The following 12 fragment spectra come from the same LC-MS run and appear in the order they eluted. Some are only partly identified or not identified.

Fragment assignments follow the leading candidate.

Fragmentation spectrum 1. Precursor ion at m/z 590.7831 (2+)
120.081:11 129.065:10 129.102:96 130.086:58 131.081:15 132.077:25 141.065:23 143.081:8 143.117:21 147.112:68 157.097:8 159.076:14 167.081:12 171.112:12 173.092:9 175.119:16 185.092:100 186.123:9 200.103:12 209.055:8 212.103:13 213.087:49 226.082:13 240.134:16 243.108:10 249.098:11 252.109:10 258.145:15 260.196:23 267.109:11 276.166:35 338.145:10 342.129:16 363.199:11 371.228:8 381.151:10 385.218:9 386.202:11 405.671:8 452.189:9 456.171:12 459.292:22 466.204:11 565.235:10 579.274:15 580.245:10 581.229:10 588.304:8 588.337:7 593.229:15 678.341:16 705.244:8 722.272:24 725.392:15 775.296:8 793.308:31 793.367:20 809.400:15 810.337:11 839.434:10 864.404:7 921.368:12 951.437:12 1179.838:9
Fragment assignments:
mz,ion
147.112,y1 +K
260.196,y2 +L
459.292,y4 +AQ
588.337,y5 +E
725.392,y6 +H
363.199,y6++
839.434,y7 +N
213.087,b2 +[+26.0157]-DA
342.129,b3 +E
456.171,b4 +N
593.229,b5 +H
722.272,b6 +E
793.308,b7 +A
921.368,b8 +Q
129.102,y1-H2O
130.086,y1-NH3
371.228,y3-NH3
705.244,b6-NH3
775.296,b7-H2O
185.092,a2
565.235,a5
200.103,internal-AQ
249.098,internal-HE-H2O
252.109,internal-NH
267.109,internal-HE
338.145,internal-HEA
381.151,internal-ENH
452.189,internal-AENH
466.204,internal-HEAQ
Best match: [+26.0157]-DAENHEAQLK (90%)
Species: Homo sapiens

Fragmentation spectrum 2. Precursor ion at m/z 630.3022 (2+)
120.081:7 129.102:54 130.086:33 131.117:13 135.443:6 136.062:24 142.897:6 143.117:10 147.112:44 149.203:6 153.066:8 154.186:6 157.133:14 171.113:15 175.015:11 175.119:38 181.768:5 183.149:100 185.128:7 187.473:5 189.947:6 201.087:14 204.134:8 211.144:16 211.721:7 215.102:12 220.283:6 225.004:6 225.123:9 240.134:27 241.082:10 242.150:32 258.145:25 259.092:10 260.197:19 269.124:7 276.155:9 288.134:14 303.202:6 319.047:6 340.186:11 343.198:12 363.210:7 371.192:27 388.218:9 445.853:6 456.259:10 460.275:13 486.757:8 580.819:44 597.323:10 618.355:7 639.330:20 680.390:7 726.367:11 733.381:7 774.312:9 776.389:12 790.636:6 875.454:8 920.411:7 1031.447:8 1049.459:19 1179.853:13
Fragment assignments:
mz,ion
147.112,y1 +K
276.155,y2 +E
920.411,y7
1049.459,y8 +E
211.144,b2 +[+26.0157]-AL
340.186,b3 +E
597.323,b5 +KE
726.367,b6 +E
129.102,y1-H2O
130.086,y1-NH3
258.145,y2-H2O
774.312,y6-H2O
1031.447,y8-H2O
183.149,a2
Best match: [+26.0157]-ALEKEEEEEK (80%)

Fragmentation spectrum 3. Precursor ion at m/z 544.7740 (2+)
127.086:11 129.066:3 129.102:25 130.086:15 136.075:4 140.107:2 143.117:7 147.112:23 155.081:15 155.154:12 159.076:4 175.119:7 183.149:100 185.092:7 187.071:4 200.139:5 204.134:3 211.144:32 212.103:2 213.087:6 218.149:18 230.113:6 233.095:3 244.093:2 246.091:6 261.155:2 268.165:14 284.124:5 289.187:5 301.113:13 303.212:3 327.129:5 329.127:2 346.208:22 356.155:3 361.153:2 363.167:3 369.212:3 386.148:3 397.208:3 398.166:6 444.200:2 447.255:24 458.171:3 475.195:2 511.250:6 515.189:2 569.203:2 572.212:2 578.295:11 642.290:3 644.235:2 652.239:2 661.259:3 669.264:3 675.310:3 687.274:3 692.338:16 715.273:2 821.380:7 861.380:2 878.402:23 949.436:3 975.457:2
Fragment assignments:
mz,ion
175.119,y1 +R
692.338,y5
821.380,y6 +E
949.436,y7 +Q
140.107,b1 +[+26.0157]-L
268.165,b2 +Q
397.208,b3 +E
675.310,y5-NH3
369.212,a3
Best match: [+26.0157]-LQEEM[+15.9949]LQR (40%)

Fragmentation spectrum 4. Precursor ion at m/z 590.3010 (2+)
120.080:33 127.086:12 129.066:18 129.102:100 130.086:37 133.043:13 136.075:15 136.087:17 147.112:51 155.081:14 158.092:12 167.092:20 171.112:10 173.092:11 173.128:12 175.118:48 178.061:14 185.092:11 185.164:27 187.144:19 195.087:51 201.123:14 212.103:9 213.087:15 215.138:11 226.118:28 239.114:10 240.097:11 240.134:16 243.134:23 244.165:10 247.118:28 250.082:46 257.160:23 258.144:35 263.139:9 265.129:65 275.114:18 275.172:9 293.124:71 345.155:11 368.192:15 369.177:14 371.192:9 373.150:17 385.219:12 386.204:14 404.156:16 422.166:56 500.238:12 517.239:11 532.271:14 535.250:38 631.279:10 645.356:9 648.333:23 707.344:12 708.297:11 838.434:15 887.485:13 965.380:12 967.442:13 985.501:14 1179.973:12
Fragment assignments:
mz,ion
147.112,y1 +K
275.172,y2 +Q
532.271,y4 +EQ
645.356,y5 +L
887.485,y7 +EL
293.124,b2 +[+26.0157]-EH
422.166,b3 +E
535.250,b4 +L
648.333,b5 +L
129.102,y1-H2O
130.086,y1-NH3
257.160,y2-H2O
258.144,y2-NH3
385.219,y3-H2O
386.204,y3-NH3
275.114,b2-H2O
404.156,b3-H2O
517.239,b4-H2O
265.129,a2
371.192,internal-LEQ
Best match: [+26.0157]-EHELLEQQK (80%)

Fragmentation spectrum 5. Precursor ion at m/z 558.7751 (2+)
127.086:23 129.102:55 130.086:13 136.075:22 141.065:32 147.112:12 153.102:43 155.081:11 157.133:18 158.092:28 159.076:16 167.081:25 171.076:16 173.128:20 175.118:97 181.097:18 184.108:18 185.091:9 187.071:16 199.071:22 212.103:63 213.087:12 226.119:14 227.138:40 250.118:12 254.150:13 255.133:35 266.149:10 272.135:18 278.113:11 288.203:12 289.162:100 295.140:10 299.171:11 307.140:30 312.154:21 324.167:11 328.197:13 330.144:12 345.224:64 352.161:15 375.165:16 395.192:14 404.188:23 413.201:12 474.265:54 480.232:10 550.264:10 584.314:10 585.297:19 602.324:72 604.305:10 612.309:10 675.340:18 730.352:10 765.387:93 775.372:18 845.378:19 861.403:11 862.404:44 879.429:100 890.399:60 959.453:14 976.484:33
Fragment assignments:
mz,ion
175.118,y1 +R
288.203,y2 +L
345.224,y3 +G
474.265,y4 +E
602.324,y5 +Q
765.387,y6 +Y
879.429,y7 +N
976.484,y8 +P
141.065,b2 +[+26.0157]-GG
352.161,b4 +PN
158.092,y1-NH3
328.197,y3-NH3
584.314,y5-H2O
585.297,y5-NH3
862.404,y7-NH3
959.453,y8-NH3
480.232,y8-NH3++
324.167,a4
550.264,precursor-NH3++
127.086,internal-GP-CO
155.081,internal-GP
159.076,internal-EG-CO
184.108,internal-PN-CO
187.071,internal-EG
212.103,internal-PN
250.118,internal-NY-CO
278.113,internal-NY
375.165,internal-PNY
136.075,imm Y
Best match: [+26.0157]-GGPNYQEGLR (90%)
Species: Homo sapiens

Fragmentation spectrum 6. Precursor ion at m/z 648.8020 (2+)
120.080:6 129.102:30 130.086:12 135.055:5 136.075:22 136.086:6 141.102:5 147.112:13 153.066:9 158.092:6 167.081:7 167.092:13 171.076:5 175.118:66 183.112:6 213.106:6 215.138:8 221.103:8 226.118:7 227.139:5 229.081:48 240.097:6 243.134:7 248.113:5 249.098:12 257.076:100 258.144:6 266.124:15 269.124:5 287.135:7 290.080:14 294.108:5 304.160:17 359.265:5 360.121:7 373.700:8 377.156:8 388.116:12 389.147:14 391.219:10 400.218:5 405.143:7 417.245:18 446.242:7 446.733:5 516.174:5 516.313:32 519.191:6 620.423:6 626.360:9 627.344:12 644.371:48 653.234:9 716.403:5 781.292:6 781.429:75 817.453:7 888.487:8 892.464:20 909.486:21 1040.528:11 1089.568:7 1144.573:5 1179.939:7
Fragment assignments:
mz,ion
175.118,y1 +R
304.160,y2 +E
417.245,y3 +L
516.313,y4 +V
644.371,y5 +Q
781.429,y6 +H
391.219,y6++
909.486,y7 +Q
1040.528,y8 +M
257.076,b2 +[+26.0157]-DD
388.116,b3 +M
516.174,b4 +Q
653.234,b5 +H
781.292,b6 +Q
158.092,y1-NH3
287.135,y2-NH3
400.218,y3-NH3
626.360,y5-H2O
627.344,y5-NH3
892.464,y7-NH3
446.242,y7-H2O++
446.733,y7-NH3++
229.081,a2
360.121,a3
215.138,internal-LE-CO
243.134,internal-LE
266.124,internal-QH
Best match: [+26.0157]-DDMQHQVLER (90%)
Species: Homo sapiens

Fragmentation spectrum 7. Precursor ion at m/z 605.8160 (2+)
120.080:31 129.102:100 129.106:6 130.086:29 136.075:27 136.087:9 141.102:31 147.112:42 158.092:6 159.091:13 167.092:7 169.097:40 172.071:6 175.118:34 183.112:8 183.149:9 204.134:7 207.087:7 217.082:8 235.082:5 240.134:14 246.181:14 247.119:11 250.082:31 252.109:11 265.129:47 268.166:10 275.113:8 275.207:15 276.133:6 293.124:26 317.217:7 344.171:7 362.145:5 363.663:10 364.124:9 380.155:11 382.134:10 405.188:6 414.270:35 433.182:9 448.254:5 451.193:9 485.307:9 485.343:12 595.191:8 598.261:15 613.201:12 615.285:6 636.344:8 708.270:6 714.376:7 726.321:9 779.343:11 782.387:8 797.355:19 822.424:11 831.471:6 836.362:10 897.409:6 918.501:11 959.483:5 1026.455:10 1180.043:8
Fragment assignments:
mz,ion
147.112,y1 +K
246.181,y2 +V
317.217,y3 +A
414.270,y4 +P
485.307,y5 +A
831.471,y8 +AFQ
918.501,y9 +S
293.124,b2 +[+26.0157]-EH
380.155,b3 +S
451.193,b4 +A
598.261,b5 +F
726.321,b6 +Q
363.663,b6++
797.355,b7 +A
129.102,y1-H2O
130.086,y1-NH3
275.113,b2-H2O
362.145,b3-H2O
433.182,b4-H2O
779.343,b7-H2O
265.129,a2
240.134,internal-APA
268.166,internal-PAV
120.080,imm F
Best match: [+26.0157]-EHSAFQAPAVK (80%)

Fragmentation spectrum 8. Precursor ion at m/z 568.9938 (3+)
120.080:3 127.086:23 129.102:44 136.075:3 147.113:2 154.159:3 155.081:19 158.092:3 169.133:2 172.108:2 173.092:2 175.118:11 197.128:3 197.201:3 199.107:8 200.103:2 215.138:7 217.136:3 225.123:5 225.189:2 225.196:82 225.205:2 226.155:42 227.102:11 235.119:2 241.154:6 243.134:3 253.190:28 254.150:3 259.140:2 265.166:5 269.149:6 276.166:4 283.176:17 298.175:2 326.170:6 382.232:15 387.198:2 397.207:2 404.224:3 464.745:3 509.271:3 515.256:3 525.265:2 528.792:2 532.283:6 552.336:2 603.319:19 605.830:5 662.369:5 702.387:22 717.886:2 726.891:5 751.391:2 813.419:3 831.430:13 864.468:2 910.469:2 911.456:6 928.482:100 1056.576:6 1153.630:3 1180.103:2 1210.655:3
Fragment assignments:
mz,ion
175.118,y1 +R
276.166,y2 +T
404.224,y3 +Q
532.283,y4 +Q
603.319,y5 +A
702.387,y6 +V
831.430,y7 +E
928.482,y8 +P
464.745,y8++
1056.576,y9 +K
528.792,y9++
1153.630,y10 +P
1210.655,y11 +G
605.830,y11++
662.369,y12++ +L
726.891,y13++ +E
253.190,b2 +[+26.0157]-LL
382.232,b3 +E
552.336,b5 +LG
158.092,y1-NH3
259.140,y2-NH3
387.198,y3-NH3
515.256,y4-NH3
813.419,y7-H2O
910.469,y8-H2O
911.456,y8-NH3
717.886,y13-H2O++
225.196,a2
127.086,internal-GP-CO
155.081,internal-GP
172.108,internal-AQ-CO
199.107,internal-PE-CO
200.103,internal-AQ
215.138,internal-LE-CO
225.123,internal-LE-H2O
226.155,internal-PK
227.102,internal-PE
243.134,internal-LE
283.176,internal-GPK
326.170,internal-PEV
397.207,internal-ELGP
525.265,internal-PEVAQ
Best match: [+26.0157]-LLELGPKPEVAQQTR (90%)
Species: Homo sapiens

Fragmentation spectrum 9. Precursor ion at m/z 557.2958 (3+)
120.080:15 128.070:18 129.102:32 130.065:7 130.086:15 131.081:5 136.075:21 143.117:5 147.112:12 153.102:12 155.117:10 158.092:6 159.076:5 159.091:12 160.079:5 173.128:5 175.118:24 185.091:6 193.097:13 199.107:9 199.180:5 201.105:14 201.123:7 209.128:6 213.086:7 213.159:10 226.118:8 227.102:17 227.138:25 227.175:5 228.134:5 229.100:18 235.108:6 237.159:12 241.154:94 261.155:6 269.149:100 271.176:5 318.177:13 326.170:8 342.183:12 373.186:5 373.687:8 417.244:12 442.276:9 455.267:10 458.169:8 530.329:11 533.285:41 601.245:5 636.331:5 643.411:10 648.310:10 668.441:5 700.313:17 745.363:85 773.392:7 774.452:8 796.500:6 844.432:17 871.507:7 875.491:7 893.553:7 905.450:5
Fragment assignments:
mz,ion
147.112,y1 +K
261.155,y2 +N
131.081,y2++
318.177,y3 +G
417.244,y4 +V
209.128,y4++
530.329,y5 +L
643.411,y6 +I
774.452,y7 +M
871.507,y8 +P
700.313,b6
129.102,y1-H2O
130.086,y1-NH3
237.159,b2-NH3
Best match: [+26.0157]-VKDTDDVPMILVGNK (40%)

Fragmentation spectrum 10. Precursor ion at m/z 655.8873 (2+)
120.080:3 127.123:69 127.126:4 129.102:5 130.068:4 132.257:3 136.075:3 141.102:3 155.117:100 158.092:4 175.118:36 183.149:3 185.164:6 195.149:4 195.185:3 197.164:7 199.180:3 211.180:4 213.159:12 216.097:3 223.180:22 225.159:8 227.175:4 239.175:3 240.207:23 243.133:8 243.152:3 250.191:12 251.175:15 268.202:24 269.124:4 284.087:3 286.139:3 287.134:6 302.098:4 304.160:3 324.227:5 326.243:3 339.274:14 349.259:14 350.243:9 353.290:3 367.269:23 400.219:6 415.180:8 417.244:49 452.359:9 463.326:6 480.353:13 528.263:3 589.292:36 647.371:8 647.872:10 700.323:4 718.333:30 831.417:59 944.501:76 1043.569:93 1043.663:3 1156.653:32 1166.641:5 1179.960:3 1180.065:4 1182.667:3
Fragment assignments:
mz,ion
175.118,y1 +R
304.160,y2 +E
417.244,y3 +L
589.292,y5 +GD
718.333,y6 +E
831.417,y7 +I
944.501,y8 +I
1043.569,y9 +V
1156.653,y10 +L
155.117,b1 +[+26.0157]-K
268.202,b2 +L
367.269,b3 +V
480.353,b4 +I
158.092,y1-NH3
287.134,y2-NH3
400.219,y3-NH3
700.323,y6-H2O
250.191,b2-H2O
251.175,b2-NH3
349.259,b3-H2O
350.243,b3-NH3
463.326,b4-NH3
127.123,a1
240.207,a2
339.274,a3
452.359,a4
647.371,precursor-NH3++
185.164,internal-LV-CO
199.180,internal-II-CO
213.159,internal-LV
227.175,internal-II
243.133,internal-IE
284.087,internal-EGD-H2O
286.139,internal-GDL
302.098,internal-EGD
326.243,internal-LVI
415.180,internal-IEGD
647.872,precursor-NH3++ 13C
Best match: [+26.0157]-KLVIIEGDLER (90%)
Species: Homo sapiens

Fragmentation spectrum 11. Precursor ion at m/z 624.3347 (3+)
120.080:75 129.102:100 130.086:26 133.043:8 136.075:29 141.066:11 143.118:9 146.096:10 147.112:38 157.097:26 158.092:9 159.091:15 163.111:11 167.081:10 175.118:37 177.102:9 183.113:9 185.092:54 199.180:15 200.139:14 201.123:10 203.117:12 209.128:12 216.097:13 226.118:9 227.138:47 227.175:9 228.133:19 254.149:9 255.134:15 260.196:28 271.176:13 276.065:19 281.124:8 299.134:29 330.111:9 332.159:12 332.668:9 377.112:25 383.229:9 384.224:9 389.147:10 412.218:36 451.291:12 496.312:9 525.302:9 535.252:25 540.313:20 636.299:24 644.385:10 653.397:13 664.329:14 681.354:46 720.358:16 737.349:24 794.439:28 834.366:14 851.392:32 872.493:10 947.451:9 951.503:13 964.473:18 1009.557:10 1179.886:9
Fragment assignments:
mz,ion
147.112,y1 +K
260.196,y2 +L
535.252,y4 +C[+57.0215]D
636.299,y5 +T
737.349,y6 +T
851.392,y7 +N
964.473,y8 +L
255.134,b2 +[+26.0157]-DL
383.229,b3 +K
681.354,b6 +PSN
794.439,b7 +L
129.102,y1-H2O
130.086,y1-NH3
834.366,y7-NH3
947.451,y8-NH3
183.113,b3-H2O++
664.329,b6-NH3
332.668,b6-NH3++
227.138,a2
281.124,internal-PSN-H2O
299.134,internal-PSN
377.112,internal-TC[+57.0215]D
389.147,internal-C[+57.0215]DL
412.218,internal-PSNL
525.302,internal-PSNLL
133.043,imm C(cam)
Best match: [+26.0157]-DLKPSNLLLNTTC[+57.0215]DLK (65%); alternatively [+26.0157]-DLKPSNLLINTTC[+57.0215]DLK (25%)
Leucine and isoleucine cannot be told apart here.

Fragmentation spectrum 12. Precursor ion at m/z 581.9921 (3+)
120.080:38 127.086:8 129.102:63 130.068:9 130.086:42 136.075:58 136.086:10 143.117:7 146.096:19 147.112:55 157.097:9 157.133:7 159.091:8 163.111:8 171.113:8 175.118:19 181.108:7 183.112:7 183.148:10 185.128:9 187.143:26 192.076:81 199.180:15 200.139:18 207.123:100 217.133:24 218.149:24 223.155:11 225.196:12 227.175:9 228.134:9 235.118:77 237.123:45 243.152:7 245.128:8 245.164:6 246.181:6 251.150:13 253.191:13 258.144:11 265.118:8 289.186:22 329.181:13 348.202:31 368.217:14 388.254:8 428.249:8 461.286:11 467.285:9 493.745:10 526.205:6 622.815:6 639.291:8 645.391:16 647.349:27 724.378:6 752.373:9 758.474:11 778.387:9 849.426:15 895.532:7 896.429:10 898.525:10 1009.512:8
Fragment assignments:
mz,ion
147.112,y1 +K
218.149,y2 +A
289.186,y3 +A
388.254,y4 +V
645.391,y7 +SGL
758.474,y8 +I
895.532,y9 +H
235.118,b2 +[+26.0157]-AH
348.202,b3 +L
461.286,b4 +L
647.349,b6 +AD
778.387,b7 +M
849.426,b8 +A
493.745,b9++ +H
129.102,y1-H2O
130.086,y1-NH3
200.139,y2-H2O
207.123,a2
258.144,internal-ISG
Best match: [+26.0157]-AHLLADMAHISGLVAAK (85%)
Species: Homo sapiens

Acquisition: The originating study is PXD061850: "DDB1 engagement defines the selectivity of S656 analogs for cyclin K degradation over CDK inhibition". Organism of origin: Homo sapiens. Experimental condition: strain: OCI-AML5; material: cells. Cleavage enzyme: trypsin. Fragmentation was carried out by HCD, with Q Exactive HF as the instrument.